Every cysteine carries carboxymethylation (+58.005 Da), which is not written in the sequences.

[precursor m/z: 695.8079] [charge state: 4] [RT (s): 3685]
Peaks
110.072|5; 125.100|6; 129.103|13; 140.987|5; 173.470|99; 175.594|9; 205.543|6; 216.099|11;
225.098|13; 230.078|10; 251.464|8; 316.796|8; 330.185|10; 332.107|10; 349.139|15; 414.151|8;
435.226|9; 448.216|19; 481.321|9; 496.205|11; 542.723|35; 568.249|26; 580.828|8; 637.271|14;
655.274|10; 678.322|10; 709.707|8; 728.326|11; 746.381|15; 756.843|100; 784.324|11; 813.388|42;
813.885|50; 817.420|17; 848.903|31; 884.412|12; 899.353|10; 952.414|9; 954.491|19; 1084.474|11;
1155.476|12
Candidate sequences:
#1 SHGGSAASEDNAAIGDQEEHAANIGSER 99%
Formula: C109H170N38O48
Precursor error: -0.2 ppm
Intensity explained: 65%
Residues the ladder does not order: S1-H2, G3-A7, D16-E19, A22-I24, G25-R28
Ion assignments:
110.072,imm. H
216.099,y4-NH3²⁺
225.098,b2
230.078,internal DN
332.107,internal SED
448.216,y4
542.723,b12²⁺
568.249,b7
637.271,b8-H2O
655.274,b8
728.326,y13²⁺
746.381,y7
756.843,y14²⁺
784.324,b9
813.388,y15²⁺
813.885,y15²⁺ 13C
817.420,y8
848.903,y16²⁺
884.412,y17²⁺
899.353,b10
954.491,y9
1155.476,b13

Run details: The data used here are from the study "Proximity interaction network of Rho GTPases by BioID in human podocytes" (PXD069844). Taxonomy: Homo sapiens. Sample details: material: immortalized podocytes, streptavidin pulldown; treatment: BioID bait Rac1; genotype: wild type. Digestion protease: trypsin. The spectra were recorded on Orbitrap Fusion.